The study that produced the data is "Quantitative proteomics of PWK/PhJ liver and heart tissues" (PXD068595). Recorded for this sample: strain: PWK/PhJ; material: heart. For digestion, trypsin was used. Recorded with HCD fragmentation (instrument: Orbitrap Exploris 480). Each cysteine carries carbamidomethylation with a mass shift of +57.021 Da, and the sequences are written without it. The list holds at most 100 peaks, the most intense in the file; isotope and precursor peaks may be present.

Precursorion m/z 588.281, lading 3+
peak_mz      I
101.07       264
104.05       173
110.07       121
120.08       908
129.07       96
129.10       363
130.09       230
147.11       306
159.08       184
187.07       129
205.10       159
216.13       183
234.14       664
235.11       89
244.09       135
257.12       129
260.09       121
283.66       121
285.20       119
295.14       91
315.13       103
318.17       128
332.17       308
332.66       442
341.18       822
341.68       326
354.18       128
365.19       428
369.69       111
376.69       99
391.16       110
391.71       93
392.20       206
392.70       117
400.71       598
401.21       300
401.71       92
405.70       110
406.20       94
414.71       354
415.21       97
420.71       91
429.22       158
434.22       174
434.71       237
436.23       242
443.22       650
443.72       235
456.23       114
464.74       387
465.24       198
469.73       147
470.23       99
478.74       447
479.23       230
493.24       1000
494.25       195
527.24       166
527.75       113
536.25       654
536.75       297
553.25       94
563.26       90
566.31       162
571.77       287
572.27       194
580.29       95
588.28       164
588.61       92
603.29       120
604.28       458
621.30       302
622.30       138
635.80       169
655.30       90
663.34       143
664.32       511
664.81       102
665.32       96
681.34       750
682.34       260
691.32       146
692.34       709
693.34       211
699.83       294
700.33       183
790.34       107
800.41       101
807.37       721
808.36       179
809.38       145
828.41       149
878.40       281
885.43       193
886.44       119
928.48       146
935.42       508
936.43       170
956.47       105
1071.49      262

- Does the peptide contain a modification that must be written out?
  No, none to report.

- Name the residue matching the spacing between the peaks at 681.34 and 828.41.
  The gap amounts to 147.07; the matching residue is phenylalanine (F) at residue mass 147.07.

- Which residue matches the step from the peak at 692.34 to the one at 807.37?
  The match is aspartate (D): gap 115.03, residue mass 115.03.

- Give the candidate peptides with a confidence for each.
  KRHSGDFGADAQGAMSK (prob. 0.99)

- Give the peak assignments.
  101.07 (imm(Q)) | 104.05 (imm(M)) | 110.07 (imm(H)) | 120.08 (imm(F)) | 129.07 (int GA) | 129.10 (y(1)-H2O+) | 130.09 (y(1)-NH3+) | 147.11 (y(1)+) | 159.08 (int AD-CO) | 187.07 (int AD) | 205.10 (int FG) | 216.13 (y(2)-H2O+) | 234.14 (y(2)+) | 244.09 (int GAD) | 257.12 (int AQG) | 260.09 (int SGD) | 283.66 (b(5)++) | 285.20 (b(2)+) | 315.13 (int DAQ) | 332.17 (b(6)-H2O++) | 332.66 (b(6)-NH3++) | 341.18 (b(6)++) | 341.68 (b(6)++ isotope) | 365.19 (y(3)+) | 391.16 (int DFGA) | 405.70 (b(7)-H2O++) | 406.20 (b(7)-NH3++) | 414.71 (b(7)++) | 434.22 (b(8)-H2O++) | 436.23 (y(4)+) | 443.22 (b(8)++) | 443.72 (b(8)++ isotope) | 469.73 (b(9)-H2O++) | 470.23 (b(9)-NH3++) | 478.74 (b(9)++) | 493.24 (y(5)+) | 494.25 (y(5)+ isotope) | 527.24 (b(10)-H2O++) | 527.75 (b(10)-H2O++ isotope) | 536.25 (b(10)++) | 536.75 (b(10)++ isotope) | 563.26 (b(11)-NH3++) | 566.31 (b(5)+) | 571.77 (b(11)++) | 572.27 (b(11)++ isotope) | 588.28 (precursor+++) | 588.61 (precursor+++ isotope) | 603.29 (y(6)-H2O+) | 604.28 (y(6)-NH3+) | 621.30 (y(6)+) | 622.30 (y(6)+ isotope) | 635.80 (b(12)++) | 655.30 (b(13)-H2O++) | 663.34 (b(6)-H2O+) | 664.32 (b(13)++) | 681.34 (b(6)+) | 682.34 (b(6)+ isotope) | 692.34 (y(7)+) | 693.34 (y(7)+ isotope) | 699.83 (b(14)++) | 700.33 (b(14)++ isotope) | 790.34 (y(8)-NH3+) | 800.41 (a(7)+) | 807.37 (y(8)+) | 808.36 (y(8)+ isotope) | 828.41 (b(7)+) | 878.40 (y(9)+) | 885.43 (b(8)+) | 886.44 (b(8)+ isotope) | 928.48 (a(9)+) | 935.42 (y(10)+) | 936.43 (y(10)+ isotope) | 956.47 (b(9)+) | 1071.49 (b(10)+)

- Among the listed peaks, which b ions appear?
  b2, b5, b6, b7, b8, b9, b10, b11, b12, b13 and b14.